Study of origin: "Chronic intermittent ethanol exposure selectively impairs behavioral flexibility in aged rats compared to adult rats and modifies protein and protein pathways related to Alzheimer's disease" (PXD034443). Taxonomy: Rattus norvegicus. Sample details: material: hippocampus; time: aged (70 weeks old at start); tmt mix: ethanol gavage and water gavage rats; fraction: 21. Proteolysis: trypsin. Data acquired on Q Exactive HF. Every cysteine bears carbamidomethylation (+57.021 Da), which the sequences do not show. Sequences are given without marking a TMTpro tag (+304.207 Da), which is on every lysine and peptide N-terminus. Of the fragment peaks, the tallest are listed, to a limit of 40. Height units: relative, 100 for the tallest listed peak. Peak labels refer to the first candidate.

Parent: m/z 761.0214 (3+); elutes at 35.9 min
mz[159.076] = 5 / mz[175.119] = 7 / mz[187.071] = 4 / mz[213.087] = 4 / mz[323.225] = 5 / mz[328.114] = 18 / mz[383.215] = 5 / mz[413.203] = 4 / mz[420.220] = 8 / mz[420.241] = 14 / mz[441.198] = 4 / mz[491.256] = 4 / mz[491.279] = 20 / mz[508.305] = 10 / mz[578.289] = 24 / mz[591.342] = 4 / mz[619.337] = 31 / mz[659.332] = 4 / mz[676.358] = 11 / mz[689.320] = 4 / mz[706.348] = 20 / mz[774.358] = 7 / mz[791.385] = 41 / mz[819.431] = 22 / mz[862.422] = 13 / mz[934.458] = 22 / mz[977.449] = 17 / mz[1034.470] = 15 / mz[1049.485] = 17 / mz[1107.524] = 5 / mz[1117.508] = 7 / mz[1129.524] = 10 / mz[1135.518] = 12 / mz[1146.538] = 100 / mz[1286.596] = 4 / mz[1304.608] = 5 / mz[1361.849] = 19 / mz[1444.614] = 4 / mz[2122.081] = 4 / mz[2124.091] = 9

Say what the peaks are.
int. GT (159.08), y1 (175.12), int. DA (187.07), int. PD (213.09), int. PDD (328.11), y4 (420.22), b1 (420.24), int. PDDL (441.20), y5 (491.26), b2 (491.28), y6 (578.29), a3 (591.34), b3 (619.34), b4-NH3 (659.33), b4 (676.36), y7-NH3 (689.32), y7 (706.35), b5-NH3 (774.36), b5 (791.39), y8 (819.43), b6 (862.42), y9 (934.46), b7 (977.45), b8 (1034.47), y10 (1049.49), a9 (1107.52), b9-H2O (1117.51), b9 (1135.52), y11 (1146.54), y13-H2O (1286.60), y13 (1304.61), b12-H2O (1444.61)

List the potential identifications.
DAQGDADGTPDDLQSAGTSR
Conf.: 0.99

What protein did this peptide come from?
Family with sequence similarity 13, member C (Fam13c, A0ABK0LGU6), residues 343 to 362 (not unique: other genes encoding it, 1).

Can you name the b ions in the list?
b1, b2, b3, b4, b5, b6, b7, b8 and b9.

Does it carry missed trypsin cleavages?
Missed sites: 0.